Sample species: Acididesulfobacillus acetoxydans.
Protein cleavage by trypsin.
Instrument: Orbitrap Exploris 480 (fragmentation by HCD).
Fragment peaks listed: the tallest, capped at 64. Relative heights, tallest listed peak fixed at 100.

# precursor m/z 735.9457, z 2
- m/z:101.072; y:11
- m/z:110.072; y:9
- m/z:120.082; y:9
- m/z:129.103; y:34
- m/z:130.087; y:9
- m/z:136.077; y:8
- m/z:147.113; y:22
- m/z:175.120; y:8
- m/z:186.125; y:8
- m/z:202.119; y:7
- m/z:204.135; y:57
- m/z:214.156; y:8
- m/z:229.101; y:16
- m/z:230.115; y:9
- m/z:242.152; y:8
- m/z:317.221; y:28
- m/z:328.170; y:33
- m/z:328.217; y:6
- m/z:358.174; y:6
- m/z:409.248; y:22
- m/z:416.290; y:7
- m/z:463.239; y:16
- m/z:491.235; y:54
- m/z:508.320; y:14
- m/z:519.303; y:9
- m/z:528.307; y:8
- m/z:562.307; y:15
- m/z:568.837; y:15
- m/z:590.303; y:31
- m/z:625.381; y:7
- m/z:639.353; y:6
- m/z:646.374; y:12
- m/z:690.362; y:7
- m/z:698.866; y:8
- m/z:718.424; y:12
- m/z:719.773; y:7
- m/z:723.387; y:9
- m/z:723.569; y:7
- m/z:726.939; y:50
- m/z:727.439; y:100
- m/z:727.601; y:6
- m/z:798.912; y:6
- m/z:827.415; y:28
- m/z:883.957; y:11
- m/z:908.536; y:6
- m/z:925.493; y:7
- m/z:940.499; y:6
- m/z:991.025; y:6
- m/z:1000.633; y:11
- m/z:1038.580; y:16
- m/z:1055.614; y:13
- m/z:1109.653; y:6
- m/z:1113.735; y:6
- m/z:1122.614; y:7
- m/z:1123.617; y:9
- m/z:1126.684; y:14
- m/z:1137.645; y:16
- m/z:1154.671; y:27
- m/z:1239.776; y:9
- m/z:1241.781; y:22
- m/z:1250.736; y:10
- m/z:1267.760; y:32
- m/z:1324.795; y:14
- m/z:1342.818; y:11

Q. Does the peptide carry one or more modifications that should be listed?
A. Negative.

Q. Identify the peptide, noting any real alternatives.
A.
  QTGALIRPAFVLGK, 99%

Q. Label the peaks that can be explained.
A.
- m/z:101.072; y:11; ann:a1
- m/z:110.072; y:9; ann:?
- m/z:120.082; y:9; ann:imm. F
- m/z:129.103; y:34; ann:y1-18
- m/z:130.087; y:9; ann:y1-17
- m/z:136.077; y:8; ann:?
- m/z:147.113; y:22; ann:y1
- m/z:175.120; y:8; ann:?
- m/z:186.125; y:8; ann:y2-18
- m/z:202.119; y:7; ann:a2
- m/z:204.135; y:57; ann:y2
- m/z:214.156; y:8; ann:?
- m/z:229.101; y:16; ann:?
- m/z:230.115; y:9; ann:b2
- m/z:242.152; y:8; ann:internal-GAL
- m/z:317.221; y:28; ann:y3
- m/z:328.170; y:33; ann:?
- m/z:328.217; y:6; ann:?
- m/z:358.174; y:6; ann:b4
- m/z:409.248; y:22; ann:?
- m/z:416.290; y:7; ann:y4
- m/z:463.239; y:16; ann:?
- m/z:491.235; y:54; ann:?
- m/z:508.320; y:14; ann:?
- m/z:519.303; y:9; ann:b10-18^2+
- m/z:528.307; y:8; ann:b10^2+
- m/z:562.307; y:15; ann:?
- m/z:568.837; y:15; ann:b11-18^2+
- m/z:590.303; y:31; ann:?
- m/z:625.381; y:7; ann:b12-18^2+
- m/z:639.353; y:6; ann:?
- m/z:646.374; y:12; ann:?
- m/z:690.362; y:7; ann:?
- m/z:698.866; y:8; ann:?
- m/z:718.424; y:12; ann:?
- m/z:719.773; y:7; ann:?
- m/z:723.387; y:9; ann:?
- m/z:723.569; y:7; ann:?
- m/z:726.939; y:50; ann:parent-18^2+
- m/z:727.439; y:100; ann:parent-17^2+
- m/z:727.601; y:6; ann:?
- m/z:798.912; y:6; ann:?
- m/z:827.415; y:28; ann:?
- m/z:883.957; y:11; ann:?
- m/z:908.536; y:6; ann:b9
- m/z:925.493; y:7; ann:?
- m/z:940.499; y:6; ann:?
- m/z:991.025; y:6; ann:?
- m/z:1000.633; y:11; ann:y9
- m/z:1038.580; y:16; ann:b10-17
- m/z:1055.614; y:13; ann:b10
- m/z:1109.653; y:6; ann:?
- m/z:1113.735; y:6; ann:y10
- m/z:1122.614; y:7; ann:?
- m/z:1123.617; y:9; ann:?
- m/z:1126.684; y:14; ann:a11
- m/z:1137.645; y:16; ann:b11-17
- m/z:1154.671; y:27; ann:b11
- m/z:1239.776; y:9; ann:?
- m/z:1241.781; y:22; ann:y12
- m/z:1250.736; y:10; ann:b12-17
- m/z:1267.760; y:32; ann:b12
- m/z:1324.795; y:14; ann:b13
- m/z:1342.818; y:11; ann:y13

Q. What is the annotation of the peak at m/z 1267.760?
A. For m/z 1267.760, the assignment is b12: the first 12 residues (QTGALIRPAFVL), charge 1+.

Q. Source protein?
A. Tfp pilus assembly protein, ATPase PilM (DEACI_1513, A0A8S0X5E6), residues 238 to 251.